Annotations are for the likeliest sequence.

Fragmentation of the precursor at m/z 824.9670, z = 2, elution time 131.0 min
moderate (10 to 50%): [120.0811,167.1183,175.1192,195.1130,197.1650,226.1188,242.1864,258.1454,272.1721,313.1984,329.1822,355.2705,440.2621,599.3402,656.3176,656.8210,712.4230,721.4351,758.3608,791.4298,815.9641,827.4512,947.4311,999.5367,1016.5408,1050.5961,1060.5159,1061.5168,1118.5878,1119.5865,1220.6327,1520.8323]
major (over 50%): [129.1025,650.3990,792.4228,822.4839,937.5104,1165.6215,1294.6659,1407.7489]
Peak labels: 175.1192 = y1 +R, 272.1721 = y2 +P, 440.2621 = y4 +PA, 650.3990 = y6 +PL, 721.4351 = y7 +A, 822.4839 = y8 +T, 937.5104 = y9 +D, 1050.5961 = y10 +I, 1165.6215 = y11 +D, 1294.6659 = y12 +E, 1407.7489 = y13 +I, 1520.8323 = y14 +L, 242.1864 = b2 +KL, 355.2705 = b3 +I, 599.3402 = b5 +ED, 712.4230 = b6 +I, 827.4512 = b7 +D, 999.5367 = b9 +TA, 815.9641 = prec-H2O²⁺
Leading candidate: KLIEDIDTAPLPAPR (confidence 0.99)
Modifications: none; Chemical formula: C74H125N19O23; Calculated monoisotopic mass: 1647.9196 Da; Precursor mass error: -0.1 ppm; Observed mass: 1647.919 Da; Residues whose order the peaks leave open: P10-L11, P12-A13
Further peaks fit a co-eluting peptide: VGRPSNM[Oxidation]PQAQQVIDEVQEEAK [z=3] - 313.1984 = b3, 758.3608 = b7, 947.4311 = y8, 1060.5159 = y9

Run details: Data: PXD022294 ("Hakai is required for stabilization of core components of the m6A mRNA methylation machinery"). Organism(s): Drosophila melanogaster. Conditions of this sample: strain: S2R+; material: cells; genotype: control knockdown (lacZ dsRNA). Proteins were subjected to digestion with trypsin. Spectra from Q Exactive Plus, fragmentation method HCD.